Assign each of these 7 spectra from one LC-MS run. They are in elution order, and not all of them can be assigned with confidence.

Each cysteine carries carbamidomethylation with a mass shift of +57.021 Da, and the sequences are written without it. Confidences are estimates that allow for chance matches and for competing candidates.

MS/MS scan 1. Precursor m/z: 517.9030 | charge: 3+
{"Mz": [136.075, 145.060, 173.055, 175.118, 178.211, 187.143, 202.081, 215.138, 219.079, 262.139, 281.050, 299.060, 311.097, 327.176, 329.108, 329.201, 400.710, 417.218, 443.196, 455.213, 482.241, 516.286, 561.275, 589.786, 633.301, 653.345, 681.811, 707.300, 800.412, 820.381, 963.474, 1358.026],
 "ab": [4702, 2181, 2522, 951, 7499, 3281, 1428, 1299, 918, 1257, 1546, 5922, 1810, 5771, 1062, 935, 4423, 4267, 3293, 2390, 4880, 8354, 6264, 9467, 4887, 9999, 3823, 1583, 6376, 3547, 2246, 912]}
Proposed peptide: GDNSGSAYFHVNQR (prob. 99%)
Monoisotopic mass: 1550.6862 Da
Share of listed intensity explained: 69%
Ions assigned: Y immonium 136.075; a2 145.060; b2 173.055; y1 175.118; internal NS 202.081; y5++ 327.176; y6++ 400.710; y3 417.218; y7++ 482.241; y4 516.286; y9++ 561.275; y10++ 589.786; y11++ 633.301; y5 653.345; y12-NH3++ 681.811; y6 800.412; y7 963.474

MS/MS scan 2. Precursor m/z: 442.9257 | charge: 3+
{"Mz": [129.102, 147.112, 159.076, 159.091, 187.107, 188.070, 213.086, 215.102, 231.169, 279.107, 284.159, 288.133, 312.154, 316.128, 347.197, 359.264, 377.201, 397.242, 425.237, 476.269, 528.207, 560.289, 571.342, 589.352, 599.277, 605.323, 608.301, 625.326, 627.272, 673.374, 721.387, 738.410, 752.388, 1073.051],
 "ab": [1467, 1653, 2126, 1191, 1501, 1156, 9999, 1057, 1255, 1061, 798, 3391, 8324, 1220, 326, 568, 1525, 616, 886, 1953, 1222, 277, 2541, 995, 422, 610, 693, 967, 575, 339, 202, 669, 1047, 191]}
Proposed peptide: DVKPANILVTEK (prob. 99%)
Monoisotopic mass: 1325.7555 Da
Share of listed intensity explained: 29%
Ions assigned: y1-H2O 129.102; y1 147.112; a2 187.107; b2 215.102; y3 377.201; y4 476.269; y5-H2O 571.342; y5 589.352; b6-NH3 608.301; b6 625.326; b7-NH3 721.387; b7 738.410

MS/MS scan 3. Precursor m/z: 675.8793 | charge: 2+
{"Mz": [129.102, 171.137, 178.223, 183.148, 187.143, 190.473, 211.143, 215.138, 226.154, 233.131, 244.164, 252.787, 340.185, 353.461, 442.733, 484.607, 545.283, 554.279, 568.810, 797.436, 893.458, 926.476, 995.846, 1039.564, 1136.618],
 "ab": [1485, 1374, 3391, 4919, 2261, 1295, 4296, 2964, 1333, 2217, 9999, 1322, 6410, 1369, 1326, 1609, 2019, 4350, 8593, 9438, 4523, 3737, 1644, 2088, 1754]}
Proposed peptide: ITPLEPVELDPK (prob. 90%)
Monoisotopic mass: 1349.7442 Da
Share of listed intensity explained: 74%
Ions assigned: y1-H2O 129.102; internal PL-CO 183.148; a2 187.143; internal PL 211.143; b2 215.138; y2-H2O 226.154; y2 244.164; internal PLE 340.185; internal PVELD 554.279; y10++ 568.810; y7 797.436; y8 926.476; y9 1039.564; y10 1136.618

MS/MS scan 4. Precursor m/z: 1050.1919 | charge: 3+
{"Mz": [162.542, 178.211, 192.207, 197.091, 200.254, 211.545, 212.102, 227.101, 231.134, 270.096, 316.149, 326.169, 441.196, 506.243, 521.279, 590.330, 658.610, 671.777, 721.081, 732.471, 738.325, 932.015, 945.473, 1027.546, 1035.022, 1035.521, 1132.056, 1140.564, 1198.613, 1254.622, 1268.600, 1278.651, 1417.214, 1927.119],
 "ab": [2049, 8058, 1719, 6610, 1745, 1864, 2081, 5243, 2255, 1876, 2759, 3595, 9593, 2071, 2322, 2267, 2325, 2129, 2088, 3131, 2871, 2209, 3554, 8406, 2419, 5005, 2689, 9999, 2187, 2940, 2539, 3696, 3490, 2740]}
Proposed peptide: (+42.01)-TATPEVDLPNPYTGTGTIHNPATGAVAGEVR (prob. 60%); or anything else (prob. 40%)
Ions assigned: b2-H2O 197.091; b3 316.149; internal PEV 326.169; internal PEVD 441.196; b7-H2O 738.325; y11 1027.546; y21++ 1035.022; y21++ isotope 1035.521; y23-NH3++ 1132.056; y23++ 1140.564; y25++ 1254.622; y13 1278.651; y28++ 1417.214

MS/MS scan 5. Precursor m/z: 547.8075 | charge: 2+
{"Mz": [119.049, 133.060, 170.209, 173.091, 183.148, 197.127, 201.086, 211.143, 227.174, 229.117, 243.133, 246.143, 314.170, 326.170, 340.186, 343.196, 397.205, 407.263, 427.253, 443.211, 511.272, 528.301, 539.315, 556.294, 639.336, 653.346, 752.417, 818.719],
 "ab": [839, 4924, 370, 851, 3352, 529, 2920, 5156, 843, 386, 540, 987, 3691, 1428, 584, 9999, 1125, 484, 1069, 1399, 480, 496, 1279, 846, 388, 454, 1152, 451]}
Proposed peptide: AEILEPVPLN (prob. 99%)
Monoisotopic mass: 1093.6019 Da
Share of listed intensity explained: 89%
Ions assigned: y1 133.060; a2 173.091; internal PL-CO 183.148; internal PV 197.127; b2 201.086; internal PL 211.143; internal IL 227.174; y2-NH3 229.117; internal EI 243.133; y2 246.143; b3 314.170; y3-NH3 326.170; internal LEP 340.186; y3 343.196; internal PVPL 407.263; b4 427.253; a5 528.301; y5 539.315; b5 556.294; b6 653.346; b7 752.417

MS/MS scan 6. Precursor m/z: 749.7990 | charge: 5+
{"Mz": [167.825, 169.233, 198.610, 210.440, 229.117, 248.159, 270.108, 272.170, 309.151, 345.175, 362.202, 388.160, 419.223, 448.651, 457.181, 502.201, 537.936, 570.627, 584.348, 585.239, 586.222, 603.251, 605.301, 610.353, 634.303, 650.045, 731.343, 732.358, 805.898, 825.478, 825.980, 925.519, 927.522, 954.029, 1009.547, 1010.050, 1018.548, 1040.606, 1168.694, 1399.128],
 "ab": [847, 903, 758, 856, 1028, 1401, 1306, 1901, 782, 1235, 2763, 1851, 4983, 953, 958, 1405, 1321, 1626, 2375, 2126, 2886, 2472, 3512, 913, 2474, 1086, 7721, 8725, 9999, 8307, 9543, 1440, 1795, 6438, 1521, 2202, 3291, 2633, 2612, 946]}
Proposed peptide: NFDKDGPHVVTGPVFVEGAEPGDVLKIETLQAIPR (prob. 90%)
Monoisotopic mass: 3743.9523 Da
Share of listed intensity explained: 63%
Ions assigned: internal VE 229.117; internal DGP 270.108; y2 272.170; b16+++ 570.627; y5 584.348; internal PGDVLK 610.353; b12++ 634.303; b14++ 732.358; b15++ 805.898; y15++ 825.478; y15++ isotope 825.980; y17++ 925.519; y8 927.522; y18++ 954.029; y19-H2O++ 1009.547; y19-H2O++ isotope 1010.050; y19++ 1018.548; y9 1040.606; y10 1168.694

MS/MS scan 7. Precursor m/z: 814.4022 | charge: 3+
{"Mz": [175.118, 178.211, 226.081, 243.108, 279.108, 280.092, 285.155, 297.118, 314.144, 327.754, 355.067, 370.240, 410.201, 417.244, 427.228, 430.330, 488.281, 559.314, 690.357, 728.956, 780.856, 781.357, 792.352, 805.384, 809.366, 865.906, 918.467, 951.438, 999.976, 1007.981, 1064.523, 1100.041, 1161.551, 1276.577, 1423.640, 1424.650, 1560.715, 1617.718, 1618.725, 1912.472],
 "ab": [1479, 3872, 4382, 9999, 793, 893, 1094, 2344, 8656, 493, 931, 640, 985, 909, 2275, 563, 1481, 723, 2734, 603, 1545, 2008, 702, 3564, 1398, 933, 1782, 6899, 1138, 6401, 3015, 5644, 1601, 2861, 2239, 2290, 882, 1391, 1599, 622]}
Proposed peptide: NQAILGNIGHFDNEIDMAALER (prob. 99%)
Monoisotopic mass: 2440.1805 Da
Share of listed intensity explained: 88%
Ions assigned: y1 175.118; b2-NH3 226.081; b2 243.108; internal LGN 285.155; b3-NH3 297.118; b3 314.144; b4-NH3 410.201; y3 417.244; b4 427.228; y4 488.281; y5 559.314; y6 690.357; y13++ 780.856; y13++ isotope 781.357; y7 805.384; y14++ 809.366; y15++ 865.906; y8 918.467; y17++ 951.438; y18++ 1007.981; y19++ 1064.523; y20++ 1100.041; y10 1161.551; y11 1276.577; y12 1423.640; y12 isotope 1424.650; y13 1560.715; y14 1617.718; y14 isotope 1618.725

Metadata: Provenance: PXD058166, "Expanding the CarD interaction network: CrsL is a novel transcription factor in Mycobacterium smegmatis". Source species: Mycolicibacterium smegmatis. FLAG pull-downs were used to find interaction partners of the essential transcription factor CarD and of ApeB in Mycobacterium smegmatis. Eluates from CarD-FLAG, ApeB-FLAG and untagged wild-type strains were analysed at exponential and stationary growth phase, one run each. Digestion enzyme: trypsin. Acquisition: HCD on Orbitrap Fusion Lumos.